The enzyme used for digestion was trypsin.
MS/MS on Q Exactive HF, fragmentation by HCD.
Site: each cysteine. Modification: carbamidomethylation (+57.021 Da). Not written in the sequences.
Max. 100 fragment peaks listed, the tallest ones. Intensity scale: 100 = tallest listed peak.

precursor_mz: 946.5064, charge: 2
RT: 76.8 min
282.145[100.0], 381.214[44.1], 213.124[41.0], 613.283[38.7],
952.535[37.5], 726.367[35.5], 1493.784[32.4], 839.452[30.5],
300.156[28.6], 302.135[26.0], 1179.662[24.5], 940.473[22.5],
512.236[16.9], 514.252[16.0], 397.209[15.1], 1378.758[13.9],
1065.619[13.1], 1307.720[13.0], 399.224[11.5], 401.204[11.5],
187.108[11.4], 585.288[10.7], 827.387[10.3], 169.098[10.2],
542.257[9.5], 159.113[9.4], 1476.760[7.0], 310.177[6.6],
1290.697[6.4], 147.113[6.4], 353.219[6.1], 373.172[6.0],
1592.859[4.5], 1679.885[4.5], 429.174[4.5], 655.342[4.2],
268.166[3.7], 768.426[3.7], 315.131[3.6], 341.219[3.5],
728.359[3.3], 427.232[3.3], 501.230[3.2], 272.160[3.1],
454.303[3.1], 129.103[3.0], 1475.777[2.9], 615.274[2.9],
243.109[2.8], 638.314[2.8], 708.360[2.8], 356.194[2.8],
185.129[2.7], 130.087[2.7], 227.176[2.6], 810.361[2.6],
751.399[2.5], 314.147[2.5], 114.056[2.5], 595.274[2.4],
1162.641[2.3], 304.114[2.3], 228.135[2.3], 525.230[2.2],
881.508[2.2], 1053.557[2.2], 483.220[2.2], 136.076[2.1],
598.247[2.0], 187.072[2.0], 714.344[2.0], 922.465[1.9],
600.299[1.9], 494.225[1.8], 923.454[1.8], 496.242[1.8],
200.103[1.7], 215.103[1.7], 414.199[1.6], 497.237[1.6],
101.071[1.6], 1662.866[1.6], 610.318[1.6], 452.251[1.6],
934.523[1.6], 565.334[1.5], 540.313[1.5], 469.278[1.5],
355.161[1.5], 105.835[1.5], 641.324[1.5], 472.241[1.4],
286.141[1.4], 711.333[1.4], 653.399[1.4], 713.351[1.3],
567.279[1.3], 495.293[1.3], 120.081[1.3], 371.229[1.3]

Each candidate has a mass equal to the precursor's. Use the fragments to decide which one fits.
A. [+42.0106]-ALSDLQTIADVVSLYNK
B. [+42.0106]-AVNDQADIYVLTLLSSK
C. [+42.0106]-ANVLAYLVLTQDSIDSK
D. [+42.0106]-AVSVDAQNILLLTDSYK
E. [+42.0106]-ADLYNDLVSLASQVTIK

Select D ([+42.0106]-AVSVDAQNILLLTDSYK). Matched b and y ions by option: 2 for A, 4 for B, 2 for C, 25 for D and 2 for E.

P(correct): 0.99
Peak annotations:
- 101.071: immonium Q
- 114.056: b1
- 129.103: y1-H2O
- 130.087: y1-NH3
- 136.076: immonium Y
- 147.113: y1
- 159.113: internal-VS-CO
- 169.098: internal-VS-H2O
- 185.129: a2
- 187.072: internal-DA
- 187.108: internal-VS
- 200.103: internal-AQ
- 213.124: b2
- 215.103: internal-VD
- 227.176: internal-IL
- 228.135: internal-NI
- 243.109: internal-QN
- 272.160: a3
- 282.145: b3-H2O
- 286.141: internal-VDA
- 300.156: b3
- 302.135: internal-SVD
- 304.114: internal-TDS
- 310.177: y2
- 314.147: internal-AQN
- 315.131: internal-DAQ
- 341.219: internal-NIL
- 356.194: internal-QNI
- 371.229: a4
- 373.172: internal-SVDA
- 381.214: b4-H2O
- 397.209: y3
- 399.224: b4
- 401.204: internal-VSVD
- 414.199: internal-VDAQ
- 427.232: internal-AQNI
- 429.174: internal-DAQN
- 454.303: internal-NILL
- 469.278: internal-QNIL
- 494.225: y4-H2O
- 496.242: b5-H2O
- 512.236: y4
- 514.252: b5
- 567.279: b6-H2O
- 585.288: b6
- 595.274: y5-H2O
- 613.283: y5
- 708.360: y6-H2O
- 713.351: b7
- 726.367: y6
- 810.361: b8-NH3
- 827.387: b8
- 839.452: y7
- 922.465: b9-H2O
- 923.454: b9-NH3
- 934.523: y8-H2O
- 940.473: b9
- 952.535: y8
- 1053.557: b10
- 1065.619: y9
- 1162.641: y10-NH3
- 1179.662: y10
- 1290.697: y11-NH3
- 1307.720: y11
- 1378.758: y12
- 1475.777: y13-H2O
- 1476.760: y13-NH3
- 1493.784: y13
- 1592.859: y14
- 1662.866: y15-NH3
- 1679.885: y15